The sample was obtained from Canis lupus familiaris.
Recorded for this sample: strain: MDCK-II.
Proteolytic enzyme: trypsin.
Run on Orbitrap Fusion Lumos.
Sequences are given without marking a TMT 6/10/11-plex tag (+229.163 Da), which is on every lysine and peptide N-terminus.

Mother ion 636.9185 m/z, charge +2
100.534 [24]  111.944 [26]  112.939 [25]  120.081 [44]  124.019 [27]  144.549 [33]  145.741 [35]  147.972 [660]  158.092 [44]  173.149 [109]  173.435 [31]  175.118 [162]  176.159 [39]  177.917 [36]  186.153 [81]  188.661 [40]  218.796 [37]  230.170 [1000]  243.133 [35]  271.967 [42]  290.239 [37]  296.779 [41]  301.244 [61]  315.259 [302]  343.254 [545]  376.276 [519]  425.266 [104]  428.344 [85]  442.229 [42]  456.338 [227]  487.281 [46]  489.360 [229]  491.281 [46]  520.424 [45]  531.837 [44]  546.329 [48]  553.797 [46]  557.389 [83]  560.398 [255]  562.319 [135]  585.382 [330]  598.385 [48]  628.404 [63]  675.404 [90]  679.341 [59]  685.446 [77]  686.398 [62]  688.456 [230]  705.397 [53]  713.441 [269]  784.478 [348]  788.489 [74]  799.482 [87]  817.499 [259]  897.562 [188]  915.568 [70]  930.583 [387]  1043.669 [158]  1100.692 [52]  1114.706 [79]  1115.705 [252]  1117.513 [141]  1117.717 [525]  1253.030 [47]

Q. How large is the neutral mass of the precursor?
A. 1271.822 Da, calculated as (m/z − 1.00728) × 2.

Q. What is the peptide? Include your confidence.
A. LLEQALK
Probability correct: 0.99
Runners-up: none

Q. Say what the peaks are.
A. 376.276 is y1 | 489.360 is y2 | 560.398 is y3 | 688.456 is y4 | 817.499 is y5 | 930.583 is y6 | 343.254 is b1 | 456.338 is b2 | 585.382 is b3 | 713.441 is b4 | 784.478 is b5 | 897.562 is b6 | 799.482 is y5-H2O | 315.259 is a1 | 428.344 is a2 | 557.389 is a3 | 685.446 is a4 | 628.404 is parent-NH3++ | 243.133 is internal LE | 442.229 is internal LEQA | 230.170 is intact tag